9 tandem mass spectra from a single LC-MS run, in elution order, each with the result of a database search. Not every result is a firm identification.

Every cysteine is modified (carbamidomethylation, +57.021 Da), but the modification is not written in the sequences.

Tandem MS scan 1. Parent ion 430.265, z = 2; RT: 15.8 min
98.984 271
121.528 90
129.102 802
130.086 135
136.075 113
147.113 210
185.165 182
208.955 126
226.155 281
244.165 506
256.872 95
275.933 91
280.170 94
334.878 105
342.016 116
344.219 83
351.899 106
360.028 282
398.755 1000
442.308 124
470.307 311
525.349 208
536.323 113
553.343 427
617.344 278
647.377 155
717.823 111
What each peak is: no ion series assigned
Candidate: not identified

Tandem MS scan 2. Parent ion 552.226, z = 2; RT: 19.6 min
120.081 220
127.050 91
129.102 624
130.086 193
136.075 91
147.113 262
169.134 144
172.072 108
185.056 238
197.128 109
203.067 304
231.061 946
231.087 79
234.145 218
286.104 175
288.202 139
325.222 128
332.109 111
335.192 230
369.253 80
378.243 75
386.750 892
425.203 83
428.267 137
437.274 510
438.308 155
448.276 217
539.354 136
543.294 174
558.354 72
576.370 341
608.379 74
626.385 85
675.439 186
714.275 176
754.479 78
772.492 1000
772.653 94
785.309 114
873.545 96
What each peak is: 147.113 y1 +K | 425.203 y3 +YD | 714.275 y5 +EC | 785.309 y6 +A | 172.072 b2 +GN | 129.102 y1-H2O | 130.086 y1-NH3 | 120.081 F immonium | 136.075 Y immonium
Candidate: GNFAECYDK
Conf.: 0.90
Another precursor seems to contribute: DDTPVKLTSK, 2+, precursor 552.30. Ions: 231.061 b2 | 234.145 y2 | 332.109 b3 | 335.192 y3 | 448.276 y4 | 576.370 y5 | 675.439 y6 | 772.492 y7

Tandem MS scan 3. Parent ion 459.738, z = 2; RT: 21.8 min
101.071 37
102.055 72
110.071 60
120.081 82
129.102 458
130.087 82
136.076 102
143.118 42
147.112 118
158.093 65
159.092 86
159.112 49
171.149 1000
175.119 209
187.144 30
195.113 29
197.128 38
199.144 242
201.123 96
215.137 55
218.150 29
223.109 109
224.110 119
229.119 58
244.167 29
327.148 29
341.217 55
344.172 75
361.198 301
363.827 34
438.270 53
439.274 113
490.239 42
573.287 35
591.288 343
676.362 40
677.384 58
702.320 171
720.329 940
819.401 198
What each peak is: 175.119 y1 +R | 591.288 y4 +WTE | 720.329 y5 +E | 819.401 y6 +V | 199.144 b2 +VV | 158.093 y1-NH3 | 702.320 y5-H2O | 171.149 a2 | 201.123 internal VE-CO | 229.119 internal VE | 102.055 E immonium | 159.092 W immonium
Candidate: VVEWTER
Conf.: 0.80

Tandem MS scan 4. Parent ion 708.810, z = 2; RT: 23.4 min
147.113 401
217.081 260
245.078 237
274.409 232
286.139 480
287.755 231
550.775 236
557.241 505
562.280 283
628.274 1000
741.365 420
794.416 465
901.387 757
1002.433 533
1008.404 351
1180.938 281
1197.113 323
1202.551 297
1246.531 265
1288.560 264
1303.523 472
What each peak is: no ion series assigned
Candidate: unknown

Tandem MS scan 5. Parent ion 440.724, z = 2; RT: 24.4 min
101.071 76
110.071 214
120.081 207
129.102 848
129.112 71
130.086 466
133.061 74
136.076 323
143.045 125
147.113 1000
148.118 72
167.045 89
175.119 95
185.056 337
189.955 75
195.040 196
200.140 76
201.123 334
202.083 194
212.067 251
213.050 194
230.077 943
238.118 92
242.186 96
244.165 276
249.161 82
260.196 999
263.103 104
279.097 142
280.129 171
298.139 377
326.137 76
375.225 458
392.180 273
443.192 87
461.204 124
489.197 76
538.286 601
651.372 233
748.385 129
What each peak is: 147.113 y1 +K | 260.196 y2 +I | 375.225 y3 +D | 538.286 y4 +Y | 651.372 y5 +I | 230.077 b2 +DN | 129.102 y1-H2O | 130.086 y1-NH3 | 242.186 y2-H2O | 748.385 y6-NH3 | 212.067 b2-H2O | 213.050 b2-NH3 | 326.137 b3-NH3 | 489.197 b4-NH3 | 202.083 a2 | 279.097 internal YD | 392.180 internal IYD | 136.076 Y immonium | 148.118 y1 iso1
Candidate: DNIYDIK
Conf.: 0.90

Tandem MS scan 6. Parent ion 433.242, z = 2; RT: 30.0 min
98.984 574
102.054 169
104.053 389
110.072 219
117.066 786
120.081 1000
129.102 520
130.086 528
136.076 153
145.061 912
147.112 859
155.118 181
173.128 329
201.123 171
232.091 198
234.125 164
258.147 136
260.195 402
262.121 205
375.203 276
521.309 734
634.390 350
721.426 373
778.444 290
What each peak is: 147.112 y1 +K | 260.195 y2 +L | 521.309 y4 +NF | 634.390 y5 +L | 721.426 y6 +S | 778.444 y7 +G | 145.061 b2 +SG | 232.091 b3 +S | 129.102 y1-H2O | 130.086 y1-NH3 | 117.066 a2 | 173.128 internal SL-CO | 201.123 internal SL | 375.203 internal LNF | 120.081 F immonium
Candidate: SGSLNFLK
Conf.: 0.95

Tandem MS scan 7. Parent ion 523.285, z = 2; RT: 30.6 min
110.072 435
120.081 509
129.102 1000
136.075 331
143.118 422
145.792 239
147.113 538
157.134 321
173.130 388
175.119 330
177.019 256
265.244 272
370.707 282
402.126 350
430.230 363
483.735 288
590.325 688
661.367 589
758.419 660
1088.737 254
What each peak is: no ion series assigned
Candidate: unknown

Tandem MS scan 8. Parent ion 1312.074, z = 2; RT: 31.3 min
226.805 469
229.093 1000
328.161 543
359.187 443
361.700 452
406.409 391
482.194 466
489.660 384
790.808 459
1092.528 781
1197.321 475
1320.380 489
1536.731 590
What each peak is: 1092.528 y10 | 229.093 b2 +NN | 328.161 b3 +V | 359.187 y3-H2O
Candidate: NNVDDLDSDVEEADVTEESAVETK
Conf.: 0.55

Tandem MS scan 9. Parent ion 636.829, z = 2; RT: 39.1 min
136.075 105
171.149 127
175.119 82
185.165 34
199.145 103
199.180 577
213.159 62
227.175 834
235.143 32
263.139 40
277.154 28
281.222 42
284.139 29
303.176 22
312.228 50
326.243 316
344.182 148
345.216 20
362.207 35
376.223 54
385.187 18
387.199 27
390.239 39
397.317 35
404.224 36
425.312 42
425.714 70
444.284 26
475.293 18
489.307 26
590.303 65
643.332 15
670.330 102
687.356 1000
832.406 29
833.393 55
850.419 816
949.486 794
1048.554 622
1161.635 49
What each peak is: no ion series assigned
Candidate: no peptide assigned

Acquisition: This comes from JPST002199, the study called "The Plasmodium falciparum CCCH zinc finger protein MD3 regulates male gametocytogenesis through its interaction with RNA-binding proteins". BioID proximity labelling in gametocytes, streptavidin enrichment of biotinylated proteins, then LC-MS/MS proteomics. The sample: organism: Plasmodium falciparum. The protease used was trypsin. Fragment ions were generated by HCD.